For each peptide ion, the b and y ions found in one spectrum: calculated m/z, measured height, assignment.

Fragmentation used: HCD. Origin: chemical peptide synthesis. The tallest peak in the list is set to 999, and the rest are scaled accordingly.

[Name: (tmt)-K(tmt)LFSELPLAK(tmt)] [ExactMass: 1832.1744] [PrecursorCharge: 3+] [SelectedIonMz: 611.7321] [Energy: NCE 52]
294.218: 519 b1++,
350.760: 490 b2++,
376.276: 699 y1,
424.294: 649 b3++,
447.313: 999 y2,
467.810: 450 b4++,
532.331: 410 b5++,
560.397: 390 y3,
587.428: 500 b1,
588.873: 40 b6++,
657.450: 390 y4,
700.512: 140 b2,
770.534: 30 y5,
847.581: 120 b3,
934.613: 80 b4,
1063.655: 80 b5

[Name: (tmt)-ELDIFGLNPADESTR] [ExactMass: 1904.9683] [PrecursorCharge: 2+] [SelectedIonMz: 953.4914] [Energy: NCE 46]
175.119: 250 y1,
276.167: 50 y2,
359.213: 430 b1,
363.199: 150 y3,
472.297: 130 b2,
492.241: 350 y4,
587.324: 999 b3,
607.268: 40 y5,
700.408: 190 b4,
775.358: 80 y7,
847.476: 90 b5,
889.401: 20 y8,
904.498: 160 b6,
1002.485: 10 y9,
1017.582: 20 b7,
1059.506: 30 y10,
1131.625: 20 b8,
1206.575: 20 y11,
1319.659: 30 y12

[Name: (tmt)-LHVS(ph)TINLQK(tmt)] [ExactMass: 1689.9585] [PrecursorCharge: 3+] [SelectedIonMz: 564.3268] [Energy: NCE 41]
240.660: 290 b2++,
290.194: 110 b3++,
343.254: 440 b1,
373.694: 30 b4++,
376.276: 619 y1,
422.776: 30 y5++,
480.313: 999 b2,
504.334: 450 y2,
579.382: 130 b3,
617.418: 170 y3,
731.461: 210 y4,
844.545: 20 y5

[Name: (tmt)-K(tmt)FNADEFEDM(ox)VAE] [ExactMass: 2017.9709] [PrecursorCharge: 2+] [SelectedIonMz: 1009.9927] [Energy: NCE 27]
148.060: 10 y1,
219.098: 20 y2,
318.166: 10 y3,
465.201: 20 y4,
580.228: 10 y5,
582.327: 70 b6++,
587.428: 40 b1,
655.861: 70 b7++,
709.271: 10 y6,
720.382: 160 b8++,
734.497: 20 b2,
777.896: 909 b9++,
848.539: 20 b3,
851.413: 999 b10++,
900.948: 699 b11++,
919.577: 20 b4,
936.466: 460 b12++,
985.382: 10 y8,
1034.604: 90 b5,
1163.646: 40 b6,
1310.714: 40 b7,
1439.757: 30 b8,
1554.784: 20 b9

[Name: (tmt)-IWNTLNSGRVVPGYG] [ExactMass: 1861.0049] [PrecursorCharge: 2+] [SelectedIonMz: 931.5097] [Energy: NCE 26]
239.103: 40 y2,
343.254: 410 b1,
393.177: 629 y4,
529.334: 100 b2,
636.357: 90 b9++,
643.377: 100 b3,
685.891: 130 b10++,
735.425: 999 b11++,
744.424: 70 b4,
783.951: 60 b12++,
804.436: 50 y8,
812.462: 100 b13++,
857.508: 60 b5,
891.468: 60 y9,
893.994: 440 b14++,
1005.511: 90 y10,
1219.643: 50 y12,
1333.686: 90 y13,
1469.843: 260 b11,
1519.765: 220 y14

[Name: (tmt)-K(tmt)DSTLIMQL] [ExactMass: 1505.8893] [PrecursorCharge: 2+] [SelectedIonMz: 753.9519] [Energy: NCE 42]
132.102: 40 y1,
260.160: 40 y2,
391.201: 10 y3,
445.771: 869 b4++,
502.313: 999 b5++,
558.855: 350 b6++,
587.428: 60 b1,
624.375: 50 b7++,
688.405: 20 b8++,
702.455: 110 b2,
789.487: 50 b3,
890.535: 170 b4,
1003.619: 180 b5,
1116.703: 70 b6,
1247.743: 20 b7

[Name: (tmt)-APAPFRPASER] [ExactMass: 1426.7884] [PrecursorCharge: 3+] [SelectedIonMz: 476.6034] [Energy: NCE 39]
175.119: 799 y1,
280.145: 170 y5++,
301.207: 639 b1,
304.162: 30 y2,
358.196: 30 y6++,
391.194: 60 y3,
398.260: 80 b2,
431.730: 10 y7++,
435.263: 290 b6++,
462.231: 110 y4,
469.297: 999 b3,
480.257: 110 y8++,
515.775: 20 y9++,
519.308: 50 b8++,
559.283: 659 y5,
562.824: 80 b9++,
564.301: 400 y10++,
627.346: 180 b10++,
713.418: 50 b5

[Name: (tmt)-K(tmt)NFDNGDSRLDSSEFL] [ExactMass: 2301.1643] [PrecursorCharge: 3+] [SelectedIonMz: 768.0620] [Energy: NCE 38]
132.102: 170 y1,
279.170: 320 y2,
294.218: 160 b1++,
351.239: 200 b2++,
424.773: 90 b3++,
482.287: 999 b4++,
539.308: 130 b5++,
567.819: 80 b6++,
587.428: 100 b1,
625.333: 869 b7++,
668.849: 110 b8++,
701.471: 40 b2,
746.899: 50 b9++,
860.955: 120 b11++,
904.471: 30 b12++,
947.987: 70 b13++,
963.566: 130 b4,
1012.508: 200 b14++,
1053.521: 380 y9,
1168.548: 20 y10,
1225.570: 40 y11,
1249.658: 90 b7,
1339.612: 150 y12

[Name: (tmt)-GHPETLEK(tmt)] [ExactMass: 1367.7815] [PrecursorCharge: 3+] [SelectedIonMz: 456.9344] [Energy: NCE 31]
212.629: 30 b2++,
261.155: 50 b3++,
287.192: 90 b1,
325.677: 400 b4++,
376.200: 210 b5++,
376.276: 320 y1,
424.251: 999 b2,
473.276: 140 y6++,
505.318: 490 y2,
618.402: 270 y3,
650.346: 30 b4,
719.450: 490 y4,
848.493: 90 y5

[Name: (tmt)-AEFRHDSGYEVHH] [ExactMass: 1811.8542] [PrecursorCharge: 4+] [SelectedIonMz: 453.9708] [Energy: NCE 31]
156.077: 500 y1,
196.606: 30 y3++,
290.831: 30 b5+++,
293.136: 120 y2,
301.207: 20 b1,
329.173: 180 b6+++,
342.659: 50 y5++,
358.184: 150 b7+++,
367.213: 60 b4++,
377.191: 150 b8+++,
392.204: 140 y3,
430.250: 120 b2,
435.743: 90 b5++,
461.878: 10 y11+++,
474.560: 30 b10+++,
493.256: 270 b6++,
521.247: 230 y4,
536.772: 140 b7++,
565.283: 999 b8++,
646.815: 240 b9++,
684.310: 50 y5,
711.336: 270 b10++,
733.419: 20 b4,
741.331: 40 y6,
760.870: 80 b11++

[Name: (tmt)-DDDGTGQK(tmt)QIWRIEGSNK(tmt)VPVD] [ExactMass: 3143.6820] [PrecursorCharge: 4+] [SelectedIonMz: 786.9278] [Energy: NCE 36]
134.045: 10 y1,
233.113: 184 y2,
330.166: 979 y3,
345.197: 296 b1,
429.234: 82 y4,
460.224: 479 b2,
575.251: 999 b3,
620.332: 245 b12+++,
632.273: 92 b4,
638.333: 245 b8++,
658.027: 20 b13+++,
701.041: 275 b14+++,
702.362: 428 b9++,
721.912: 71 y11++,
733.320: 102 b5,
743.104: 82 y15+++,
758.904: 469 b10++,
790.342: 61 b6,
804.797: 71 y17+++,
814.952: 82 y12++,
851.944: 92 b11++,
857.487: 479 y19+++,
871.494: 92 y13++,
895.829: 133 y20+++,
906.159: 133 b18+++,
918.400: 41 b7,
934.171: 112 y21+++,
935.523: 51 y14++,
939.182: 102 b19+++,
1044.589: 122 y8,
1051.058: 41 b14++,
1173.631: 41 y9,
1180.106: 61 b17++,
1286.715: 41 y10

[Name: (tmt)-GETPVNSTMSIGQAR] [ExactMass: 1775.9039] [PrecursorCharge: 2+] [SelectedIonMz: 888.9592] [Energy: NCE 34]
175.119: 310 y1,
246.156: 60 y2,
287.192: 200 b1,
416.234: 789 b2,
431.236: 130 y4,
517.282: 879 b3,
544.320: 90 y5,
631.352: 90 y6,
713.403: 260 b5,
762.393: 110 y7,
827.446: 210 b6,
863.440: 120 y8,
914.478: 120 b7,
950.472: 180 y9,
1015.526: 140 b8,
1064.515: 250 y10,
1146.566: 130 b9,
1163.584: 60 y11,
1233.598: 220 b10,
1260.636: 999 y12,
1346.682: 70 b11,
1361.684: 310 y13,
1403.704: 50 b12,
1490.727: 60 y14,
1531.762: 50 b13,
1602.799: 110 b14

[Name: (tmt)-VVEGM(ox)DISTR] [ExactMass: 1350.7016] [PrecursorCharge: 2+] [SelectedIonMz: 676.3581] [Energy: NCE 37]
175.119: 606 y1,
276.167: 71 y2,
329.239: 535 b1,
363.199: 83 y3,
428.307: 333 b2,
476.283: 999 y4,
557.350: 274 b3,
591.310: 95 y5,
614.371: 166 b4,
761.406: 48 b5,
876.433: 166 b6,
924.409: 48 y8,
1177.597: 83 b9

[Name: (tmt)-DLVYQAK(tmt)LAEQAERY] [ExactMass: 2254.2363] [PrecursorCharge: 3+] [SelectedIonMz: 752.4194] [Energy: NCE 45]
182.081: 30 y1,
338.182: 170 y2,
345.197: 999 b1,
458.281: 549 b2,
467.225: 30 y3,
538.262: 30 y4,
557.350: 420 b3,
638.887: 120 b7++,
666.321: 70 y5,
695.429: 50 b8++,
720.413: 140 b4,
730.948: 30 b9++,
768.423: 20 y11++,
795.363: 10 y6,
848.472: 80 b5,
859.498: 10 b11++,
866.400: 40 y7,
919.509: 40 b6,
979.484: 40 y8,
1407.779: 10 y10